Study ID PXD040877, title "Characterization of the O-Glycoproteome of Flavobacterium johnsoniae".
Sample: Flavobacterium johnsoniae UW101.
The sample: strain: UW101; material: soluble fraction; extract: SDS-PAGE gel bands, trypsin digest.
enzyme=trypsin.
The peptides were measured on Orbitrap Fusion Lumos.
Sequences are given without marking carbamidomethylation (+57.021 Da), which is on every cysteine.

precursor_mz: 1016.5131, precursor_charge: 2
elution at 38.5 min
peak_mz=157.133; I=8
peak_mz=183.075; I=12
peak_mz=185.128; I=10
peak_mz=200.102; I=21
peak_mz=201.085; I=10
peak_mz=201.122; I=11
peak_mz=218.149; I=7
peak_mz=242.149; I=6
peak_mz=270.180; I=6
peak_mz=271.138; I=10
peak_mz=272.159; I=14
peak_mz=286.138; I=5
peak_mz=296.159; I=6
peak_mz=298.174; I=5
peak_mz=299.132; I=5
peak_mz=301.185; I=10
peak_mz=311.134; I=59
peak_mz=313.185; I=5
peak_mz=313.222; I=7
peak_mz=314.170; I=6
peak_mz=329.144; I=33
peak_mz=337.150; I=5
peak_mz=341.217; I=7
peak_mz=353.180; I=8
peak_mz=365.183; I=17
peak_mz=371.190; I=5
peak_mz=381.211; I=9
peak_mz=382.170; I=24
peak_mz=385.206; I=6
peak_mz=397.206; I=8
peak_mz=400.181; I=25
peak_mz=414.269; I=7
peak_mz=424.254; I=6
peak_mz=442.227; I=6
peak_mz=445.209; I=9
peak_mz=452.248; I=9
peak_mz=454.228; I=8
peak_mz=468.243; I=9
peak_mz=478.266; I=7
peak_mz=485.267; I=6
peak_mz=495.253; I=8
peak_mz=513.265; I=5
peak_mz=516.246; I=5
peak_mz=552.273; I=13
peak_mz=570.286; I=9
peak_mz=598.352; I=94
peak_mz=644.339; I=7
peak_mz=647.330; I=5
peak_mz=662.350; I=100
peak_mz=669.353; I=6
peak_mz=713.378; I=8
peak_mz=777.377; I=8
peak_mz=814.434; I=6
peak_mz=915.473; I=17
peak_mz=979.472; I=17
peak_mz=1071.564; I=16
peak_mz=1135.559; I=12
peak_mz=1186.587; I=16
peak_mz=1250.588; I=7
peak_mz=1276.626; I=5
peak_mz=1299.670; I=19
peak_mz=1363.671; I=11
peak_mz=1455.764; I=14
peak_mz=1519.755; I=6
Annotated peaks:
y2 +AK	218.149
y3 +M[Oxidation]	365.183
y4 +L	478.266
y6 +PS	662.350
y7 +N[Deamidated]	777.377
y9 +TT	979.472
y11 +GV	1135.559
y12 +D	1250.588
y13 +L	1363.671
y15 +GV	1519.755
b2 +EA	201.085
b3 +Q	329.144
b4 +A	400.181
b5 +L	513.265
b6 +G	570.286
b7 +V	669.353
y2-NH3	201.122
y3-CH4SO	301.185
y4-CH4SO	414.269
y6-CH4SO	598.352
y6-H2O	644.339
y7-CH4SO	713.378
y9-CH4SO	915.473
y11-CH4SO	1071.564
y12-CH4SO	1186.587
y13-CH4SO	1299.670
y15-CH4SO	1455.764
b2-H2O	183.075
b3-H2O	311.134
b4-H2O	382.170
b5-H2O	495.253
b6-H2O	552.273
a5	485.267
internal-AL-CO	157.133
internal-AL	185.128
internal-AQ	200.102
internal-ALG	242.149
internal-LGV	270.180
internal-AQA	271.138
internal-LDG	286.138
internal-PSL	298.174
internal-QAL	313.185
internal-ALGV	341.217
internal-GVLD	385.206
internal-PSLM[Oxidation]	445.209
internal-PSLM[Oxidation]A	516.246
First choice: EAQALGVLDGVTTN[Deamidated]PSLM[Oxidation]AK (99%)
PTMs: deamidation on N14 and oxidation on M18
Monoisotopic mass: 2031.0194 Da
Precursor error: -3.8 ppm
Share of listed intensity explained: 85%
Bond coverage: 14 of 19
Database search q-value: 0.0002
Protein: Probable transaldolase (tal, A5FID4)
Position in protein: 15-34
Protein's organism: Flavobacterium johnsoniae
Measured neutral mass: 2031.012 Da